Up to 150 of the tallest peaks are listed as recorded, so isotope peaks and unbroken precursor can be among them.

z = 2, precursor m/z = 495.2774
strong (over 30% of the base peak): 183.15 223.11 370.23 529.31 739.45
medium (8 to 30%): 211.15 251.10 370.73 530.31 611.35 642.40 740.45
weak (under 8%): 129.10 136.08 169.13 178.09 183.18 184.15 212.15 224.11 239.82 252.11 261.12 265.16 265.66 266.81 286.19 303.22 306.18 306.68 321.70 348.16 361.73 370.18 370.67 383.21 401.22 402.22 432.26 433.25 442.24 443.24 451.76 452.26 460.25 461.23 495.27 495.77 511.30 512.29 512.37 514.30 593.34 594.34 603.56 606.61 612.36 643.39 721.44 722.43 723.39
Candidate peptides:
1. SYPLPERK (99%)
Elemental formula: C45H72N12O13
Error: +6.1 ppm
Share of listed intensity explained: 93%
Backbone bonds with an ion: 6 of 7
Observed mass: 988.540 Da
Order not shown by the fragments: R7-K8
Peak identities:
y1-18: 129.10
Y immonium: 136.08
internal-PL-28: 183.15
internal-PL-28 M+1: 184.15
internal-PL: 211.15
internal-PL M+1: 212.15
a2: 223.11
a2 M+1: 224.11
b2: 251.10
b2 M+1: 252.11
internal-YP: 261.12
y4^2+: 265.16
y4^2+ M+1: 265.66
y2-17: 286.19
y2: 303.22
y5^2+: 321.70
b3: 348.16
y6^2+: 370.23
y6^2+ M+1: 370.73
internal-PER: 383.21
y3: 432.26
y7^2+: 451.76
y7^2+ M+1: 452.26
precursor^2+: 495.27
precursor^2+ M+1: 495.77
y4-18: 511.30
y4-17: 512.29
y4: 529.31
y4 M+1: 530.31
internal-PLPER: 593.34
internal-PLPER M+1: 594.34
y5: 642.40
y6-18: 721.44
y6-17: 722.43
y6: 739.45
y6 M+1: 740.45

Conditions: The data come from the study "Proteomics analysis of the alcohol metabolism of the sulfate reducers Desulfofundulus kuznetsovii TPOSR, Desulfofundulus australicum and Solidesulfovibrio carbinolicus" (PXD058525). Sample details: material: cells; genotype: wild type; treatment: electron donor: ethanol; dose: 20 mM; medium: sulfate basal medium with cobalt and vitamin B12; time: mid-exponential phase. The digestion used trypsin. Which instrument and fragmentation? Orbitrap Exploris 480 and HCD.